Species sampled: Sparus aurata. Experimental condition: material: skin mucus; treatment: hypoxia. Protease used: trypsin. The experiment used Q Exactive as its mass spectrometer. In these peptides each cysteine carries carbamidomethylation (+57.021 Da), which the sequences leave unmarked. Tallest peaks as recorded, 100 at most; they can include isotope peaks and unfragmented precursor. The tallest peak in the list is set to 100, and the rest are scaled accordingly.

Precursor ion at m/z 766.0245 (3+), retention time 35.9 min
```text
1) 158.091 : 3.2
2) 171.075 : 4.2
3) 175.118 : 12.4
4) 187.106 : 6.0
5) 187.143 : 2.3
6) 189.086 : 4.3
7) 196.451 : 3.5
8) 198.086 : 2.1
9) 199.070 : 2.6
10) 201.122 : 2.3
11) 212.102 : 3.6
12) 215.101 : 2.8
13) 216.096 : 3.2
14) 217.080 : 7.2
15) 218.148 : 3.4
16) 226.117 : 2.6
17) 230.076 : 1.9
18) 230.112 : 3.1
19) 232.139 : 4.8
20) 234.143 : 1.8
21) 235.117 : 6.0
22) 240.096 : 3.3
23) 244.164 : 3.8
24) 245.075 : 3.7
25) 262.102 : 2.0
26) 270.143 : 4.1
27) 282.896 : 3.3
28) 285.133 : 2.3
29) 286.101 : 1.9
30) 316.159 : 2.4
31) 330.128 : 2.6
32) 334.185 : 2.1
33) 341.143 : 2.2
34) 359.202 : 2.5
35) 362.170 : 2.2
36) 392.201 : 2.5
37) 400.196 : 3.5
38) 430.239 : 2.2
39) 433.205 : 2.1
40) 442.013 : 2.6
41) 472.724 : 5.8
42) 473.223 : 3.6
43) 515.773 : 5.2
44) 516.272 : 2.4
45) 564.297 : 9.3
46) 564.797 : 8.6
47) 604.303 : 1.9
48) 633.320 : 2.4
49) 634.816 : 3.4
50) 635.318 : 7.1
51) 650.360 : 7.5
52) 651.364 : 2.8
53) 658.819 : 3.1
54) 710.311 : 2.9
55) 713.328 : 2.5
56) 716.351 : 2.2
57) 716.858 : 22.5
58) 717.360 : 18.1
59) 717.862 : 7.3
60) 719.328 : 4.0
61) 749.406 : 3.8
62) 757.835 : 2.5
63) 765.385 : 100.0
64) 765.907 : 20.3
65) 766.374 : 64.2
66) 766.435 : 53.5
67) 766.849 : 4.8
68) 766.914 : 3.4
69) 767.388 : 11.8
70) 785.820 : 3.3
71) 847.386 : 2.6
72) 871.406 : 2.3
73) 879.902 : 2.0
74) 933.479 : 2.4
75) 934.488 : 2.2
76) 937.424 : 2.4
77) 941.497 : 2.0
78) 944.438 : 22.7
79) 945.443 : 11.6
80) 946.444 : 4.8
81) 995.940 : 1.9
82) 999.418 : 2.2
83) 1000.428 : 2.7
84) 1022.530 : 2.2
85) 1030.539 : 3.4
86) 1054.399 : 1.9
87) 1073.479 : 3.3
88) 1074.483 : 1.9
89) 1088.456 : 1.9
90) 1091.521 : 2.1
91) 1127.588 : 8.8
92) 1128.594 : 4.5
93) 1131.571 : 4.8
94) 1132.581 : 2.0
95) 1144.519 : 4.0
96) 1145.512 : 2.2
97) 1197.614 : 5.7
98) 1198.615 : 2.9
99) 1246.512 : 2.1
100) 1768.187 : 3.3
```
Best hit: STVTSTSTSATQAEPQDDVSGAR
Posterior probability: 90%
Also possible: n/a
Formula: C90H150N28O42 | Monoisotopic mass: 2295.0462 Da | Matched intensity: 17% | Neutral mass: 2295.052 Da | Order not fixed by the main ion series: S1-T2, V3-Q12, D18-A22
Fragment annotation: 158.091 y1-NH3, 171.075 b2-H2O, 175.118 y1, 189.086 b2, 198.086 internal SGA-H2O, 216.096 internal SGA, 270.143 b3-H2O, 330.128 internal DDV, 341.143 internal PQD, 472.724 y9²⁺, 473.223 y9²⁺ isotope, 604.303 y6, 719.328 y7, 757.835 y15-NH3²⁺, 847.386 y8, 944.438 y9, 945.443 y9 isotope, 946.444 y9 2nd isotope, 995.940 y20-H2O²⁺, 1073.479 y10, 1074.483 y10 isotope, 1144.519 y11